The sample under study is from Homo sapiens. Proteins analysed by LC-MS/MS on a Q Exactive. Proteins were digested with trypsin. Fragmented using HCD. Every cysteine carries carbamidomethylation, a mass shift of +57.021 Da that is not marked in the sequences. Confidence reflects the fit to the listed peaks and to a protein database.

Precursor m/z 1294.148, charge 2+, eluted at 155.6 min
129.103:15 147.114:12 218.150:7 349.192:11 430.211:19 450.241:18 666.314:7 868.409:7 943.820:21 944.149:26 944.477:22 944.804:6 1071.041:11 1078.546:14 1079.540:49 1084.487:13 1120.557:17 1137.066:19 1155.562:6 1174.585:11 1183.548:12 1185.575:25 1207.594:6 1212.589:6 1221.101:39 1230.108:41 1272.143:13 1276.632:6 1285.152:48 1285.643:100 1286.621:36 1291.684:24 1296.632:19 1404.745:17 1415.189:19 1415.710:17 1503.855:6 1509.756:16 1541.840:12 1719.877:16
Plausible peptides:
1) KWDQFYSEVLGRPTTLSETMAK 99%
PTMs: none | Molecular formula: C116H179N29O36S | Calculated monoisotopic mass: 2586.2788 Da | Explained intensity: 71% | Bonds covered: 13 of 21 | Source protein: UDP-glucuronosyltransferase 2B4 (UGT2B4, P06133) | Protein positions: 231-252 | Observed mass: 2586.281 Da | Residues whose order the peaks leave open: Q4-Y6, S7-E8, G11-R12, P13-L16, S17-E18
Fragment ions: 129.10 -> y1-H2O+; 147.11 -> y1+; 218.15 -> y2+; 349.19 -> y3+; 430.21 -> b3+; 450.24 -> y4+; 666.31 -> y6+; 868.41 -> b6+; 1071.04 -> y19-NH3++; 1078.55 -> y10+; 1079.54 -> y19++; 1084.49 -> b8+; 1137.07 -> y20++; 1183.55 -> b9+; 1185.58 -> b20++; 1212.59 -> b21-NH3++; 1221.10 -> b21++; 1230.11 -> y21++; 1285.15 -> precursor-H2O++; 1285.64 -> precursor-NH3++; 1291.68 -> y12+; 1296.63 -> b10+; 1404.75 -> y13+; 1509.76 -> b12+; 1719.88 -> y16+